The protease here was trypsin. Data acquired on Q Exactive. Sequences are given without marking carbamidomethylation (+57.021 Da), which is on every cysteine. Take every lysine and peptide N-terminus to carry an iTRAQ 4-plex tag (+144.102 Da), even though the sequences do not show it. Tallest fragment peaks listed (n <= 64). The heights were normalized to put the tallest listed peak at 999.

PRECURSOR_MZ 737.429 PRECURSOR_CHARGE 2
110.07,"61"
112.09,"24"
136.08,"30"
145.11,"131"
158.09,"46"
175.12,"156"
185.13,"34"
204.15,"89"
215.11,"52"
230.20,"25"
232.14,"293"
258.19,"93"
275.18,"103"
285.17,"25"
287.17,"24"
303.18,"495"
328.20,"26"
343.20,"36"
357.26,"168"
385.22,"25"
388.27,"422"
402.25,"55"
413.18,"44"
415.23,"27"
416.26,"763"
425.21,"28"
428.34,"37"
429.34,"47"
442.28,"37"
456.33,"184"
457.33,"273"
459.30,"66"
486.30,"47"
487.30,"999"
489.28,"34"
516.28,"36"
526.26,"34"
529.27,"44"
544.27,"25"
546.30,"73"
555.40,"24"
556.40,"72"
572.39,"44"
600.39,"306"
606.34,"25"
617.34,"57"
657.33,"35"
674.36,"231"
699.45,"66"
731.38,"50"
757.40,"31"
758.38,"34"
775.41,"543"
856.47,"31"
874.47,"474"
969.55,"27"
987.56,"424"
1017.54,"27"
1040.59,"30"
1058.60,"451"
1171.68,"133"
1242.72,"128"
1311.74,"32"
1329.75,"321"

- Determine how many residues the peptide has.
  15 amino acid residues.

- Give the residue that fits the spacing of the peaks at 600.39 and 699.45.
  The gap equals 99.06 and corresponds to valine (V), which has a residue mass of 99.07.

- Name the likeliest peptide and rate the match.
  #1 SALALVTGAGSGIGR: confident

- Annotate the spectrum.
  y1 175.12
y4 402.25
y5 489.28
y6 546.30
y7 617.34
y8 674.36
y9 775.41
y10 874.47
y11 987.56
y12 1058.60
y13 1171.68
b1 232.14
b2 303.18
b3 416.26
b4 487.30
b5 600.39
b6 699.45
b13 1242.72
y1-NH3 158.09
y2-NH3 215.11
y3-NH3 328.20
y4-NH3 385.22
y6-NH3 529.27
y8-NH3 657.33
y9-H2O 757.40
y9-NH3 758.38
y10-H2O 856.47
y11-H2O 969.55
y12-H2O 1040.59
b2-H2O 285.17
a1 204.15
a2 275.18
a3 388.27
a4 459.30
a5 572.39
internal AL 185.13
immonium R-NH3 112.09
whole tag 145.11